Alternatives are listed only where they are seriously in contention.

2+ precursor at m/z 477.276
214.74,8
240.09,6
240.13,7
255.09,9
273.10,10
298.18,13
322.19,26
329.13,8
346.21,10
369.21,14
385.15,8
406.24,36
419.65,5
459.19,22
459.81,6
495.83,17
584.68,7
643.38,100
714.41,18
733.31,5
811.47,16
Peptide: AAPAPK(+72.02)AQK
Certainty: 0.90
Molecular formula: C42H72N12O13 | Calculated mass: 952.5342 Da | Explained intensity: 68% | Bond coverage: 4 of 8 | From protein: Large ribosomal subunit protein eL14 (RPL14, P50914) | Location: 188-196 | Species: Homo sapiens
Matched peaks:
240.13: b3
298.18: int PK(+72.02)
322.19: y5^2
346.21: y3
369.21: int APK(+72.02)
406.24: y7^2
643.38: y5
714.41: y6
811.47: y7

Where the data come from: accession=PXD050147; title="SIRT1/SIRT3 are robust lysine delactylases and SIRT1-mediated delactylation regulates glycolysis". Organism(s): Homo sapiens. The sample: strain: HepG2; material: cells; health: hepatoblastoma; genotype: wild type; extract: lysine lactylation peptide enrichment (pan anti-Kla). The sample was digested using trypsin. These are HCD spectra acquired on Q Exactive HF.